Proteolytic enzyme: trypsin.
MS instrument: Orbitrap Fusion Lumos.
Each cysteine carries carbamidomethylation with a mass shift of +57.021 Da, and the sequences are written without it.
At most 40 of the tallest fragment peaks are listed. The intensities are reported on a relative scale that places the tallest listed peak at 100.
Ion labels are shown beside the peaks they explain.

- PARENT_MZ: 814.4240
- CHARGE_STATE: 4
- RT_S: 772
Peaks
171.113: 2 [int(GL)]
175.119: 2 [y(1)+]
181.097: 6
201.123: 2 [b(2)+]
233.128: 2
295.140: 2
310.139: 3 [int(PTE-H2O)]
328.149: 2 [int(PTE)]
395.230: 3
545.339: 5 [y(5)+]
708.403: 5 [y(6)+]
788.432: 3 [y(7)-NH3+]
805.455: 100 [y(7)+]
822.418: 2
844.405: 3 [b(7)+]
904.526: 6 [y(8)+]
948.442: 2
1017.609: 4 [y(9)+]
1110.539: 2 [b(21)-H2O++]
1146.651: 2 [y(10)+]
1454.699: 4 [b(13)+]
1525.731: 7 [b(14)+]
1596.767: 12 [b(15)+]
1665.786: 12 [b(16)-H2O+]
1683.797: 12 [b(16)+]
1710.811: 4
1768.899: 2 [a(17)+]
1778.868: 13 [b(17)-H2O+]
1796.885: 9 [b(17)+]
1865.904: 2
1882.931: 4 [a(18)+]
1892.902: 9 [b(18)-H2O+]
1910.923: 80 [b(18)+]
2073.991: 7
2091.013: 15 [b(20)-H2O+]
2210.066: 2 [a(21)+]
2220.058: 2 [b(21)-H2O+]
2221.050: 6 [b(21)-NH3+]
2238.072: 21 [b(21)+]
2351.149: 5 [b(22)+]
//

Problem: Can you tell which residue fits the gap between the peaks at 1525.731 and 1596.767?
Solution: Delta = 71.036; match: alanine (A) (residue mass 71.037).

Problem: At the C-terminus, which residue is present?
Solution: Arginine, i.e. R.

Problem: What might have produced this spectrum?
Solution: {"VTNNMQRPGFATHAASINPTELVPYGLSLR": "secure"}

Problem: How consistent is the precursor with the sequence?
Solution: The calculated m/z equals 814.4239; accordingly, the error equals +0.1 ppm.